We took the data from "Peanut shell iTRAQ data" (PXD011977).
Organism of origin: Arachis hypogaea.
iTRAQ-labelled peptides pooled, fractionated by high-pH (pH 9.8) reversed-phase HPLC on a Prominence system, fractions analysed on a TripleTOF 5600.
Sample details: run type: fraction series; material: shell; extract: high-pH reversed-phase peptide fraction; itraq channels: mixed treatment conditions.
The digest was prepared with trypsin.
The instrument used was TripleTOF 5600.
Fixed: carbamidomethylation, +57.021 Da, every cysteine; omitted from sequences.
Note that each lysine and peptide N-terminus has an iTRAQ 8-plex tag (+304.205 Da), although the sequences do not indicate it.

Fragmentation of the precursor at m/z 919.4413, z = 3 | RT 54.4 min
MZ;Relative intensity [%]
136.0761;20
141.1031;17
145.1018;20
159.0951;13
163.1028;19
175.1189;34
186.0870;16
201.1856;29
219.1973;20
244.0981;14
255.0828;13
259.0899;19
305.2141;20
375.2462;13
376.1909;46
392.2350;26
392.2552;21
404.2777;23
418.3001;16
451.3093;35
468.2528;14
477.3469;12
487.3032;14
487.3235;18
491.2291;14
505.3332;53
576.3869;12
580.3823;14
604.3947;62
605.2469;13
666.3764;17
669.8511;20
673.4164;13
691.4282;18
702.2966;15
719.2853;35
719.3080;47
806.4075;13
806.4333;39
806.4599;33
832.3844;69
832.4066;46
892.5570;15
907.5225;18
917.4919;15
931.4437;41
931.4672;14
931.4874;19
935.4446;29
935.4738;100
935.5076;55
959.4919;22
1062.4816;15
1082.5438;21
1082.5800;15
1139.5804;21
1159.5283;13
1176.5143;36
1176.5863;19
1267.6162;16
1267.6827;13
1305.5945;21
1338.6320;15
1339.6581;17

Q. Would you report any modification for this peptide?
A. The answer is no.

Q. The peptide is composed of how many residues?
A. Length: 22 residues.

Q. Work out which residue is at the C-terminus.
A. Arginine, i.e. R.

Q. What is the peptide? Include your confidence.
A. SIVSDEFGQALENMVINNDSNR
Est. probability: 99%

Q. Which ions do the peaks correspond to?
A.
175.1189 y1+ +R
376.1909 y3+ +SN
491.2291 y4+ +D
719.3080 y6+ +NN
832.3844 y7+ +I
931.4672 y8+ +V
1062.4816 y9+ +M
1305.5945 y11+ +EN
505.3332 b2+ +SI
604.3947 b3+ +V
691.4282 b4+ +S
806.4599 b5+ +D
935.5076 b6+ +E
1082.5800 b7+ +F
1139.5804 b8+ +G
1159.5283 y10-NH3+
487.3235 b2-H2O+
673.4164 b4-H2O+
917.4919 b6-H2O+
305.2141 tag ion

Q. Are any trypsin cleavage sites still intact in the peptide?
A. No.